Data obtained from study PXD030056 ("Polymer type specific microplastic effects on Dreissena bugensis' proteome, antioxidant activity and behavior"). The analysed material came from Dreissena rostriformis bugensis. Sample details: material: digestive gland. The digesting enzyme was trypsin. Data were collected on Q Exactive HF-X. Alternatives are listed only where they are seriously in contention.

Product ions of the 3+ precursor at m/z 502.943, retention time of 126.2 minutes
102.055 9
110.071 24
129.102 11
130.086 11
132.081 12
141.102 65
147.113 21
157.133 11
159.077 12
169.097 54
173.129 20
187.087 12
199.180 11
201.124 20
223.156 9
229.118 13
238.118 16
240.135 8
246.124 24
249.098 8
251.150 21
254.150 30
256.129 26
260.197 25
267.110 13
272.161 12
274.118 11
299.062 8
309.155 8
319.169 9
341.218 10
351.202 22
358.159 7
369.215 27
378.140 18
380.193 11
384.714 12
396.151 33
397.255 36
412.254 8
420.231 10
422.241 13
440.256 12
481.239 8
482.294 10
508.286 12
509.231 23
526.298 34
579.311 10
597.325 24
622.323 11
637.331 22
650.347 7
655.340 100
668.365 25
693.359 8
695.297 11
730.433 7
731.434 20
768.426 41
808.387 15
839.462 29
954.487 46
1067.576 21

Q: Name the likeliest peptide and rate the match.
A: APASLLDALEEHLK (confidence 0.99)

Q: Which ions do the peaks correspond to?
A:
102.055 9 E immonium
110.071 24 H immonium
129.102 11 y1-H2O
130.086 11 y1-NH3
132.081 12 ?
141.102 65 a2
147.113 21 y1
157.133 11 ?
159.077 12 internal-AS
169.097 54 b2
173.129 20 internal-SL-CO
187.087 12 ?
199.180 11 ?
201.124 20 internal-SL
223.156 9 internal-HL-CO
229.118 13 internal-LD
238.118 16 internal-PAS-H2O
240.135 8 b3
246.124 24 ?
249.098 8 internal-EH-H2O
251.150 21 internal-HL
254.150 30 internal-ASL-H2O
256.129 26 internal-PAS
260.197 25 y2
267.110 13 internal-EH
272.161 12 internal-ASL
274.118 11 ?
299.062 8 ?
309.155 8 b4-H2O
319.169 9 y5-H2O++
341.218 10 ?
351.202 22 ?
358.159 7 ?
369.215 27 internal-PASL
378.140 18 internal-EEH-H2O
380.193 11 internal-EHL
384.714 12 y6++
396.151 33 internal-EEH
397.255 36 y3
412.254 8 a5
420.231 10 y7++
422.241 13 b5-H2O
440.256 12 b5
481.239 8 ?
482.294 10 internal-PASLL
508.286 12 y4-H2O
509.231 23 ?
526.298 34 y4
579.311 10 ?
597.325 24 internal-PASLLD
622.323 11 ?
637.331 22 y5-H2O
650.347 7 b7-H2O
655.340 100 y5
668.365 25 b7
693.359 8 ?
695.297 11 ?
730.433 7 ?
731.434 20 ?
768.426 41 y6
808.387 15 ?
839.462 29 y7
954.487 46 y8
1067.576 21 y9

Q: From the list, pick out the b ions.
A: b2, b3, b5 and b7.

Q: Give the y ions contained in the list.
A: y1, y2, y3, y4, y5, y6, y7, y8 and y9.

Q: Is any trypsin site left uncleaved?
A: No, none.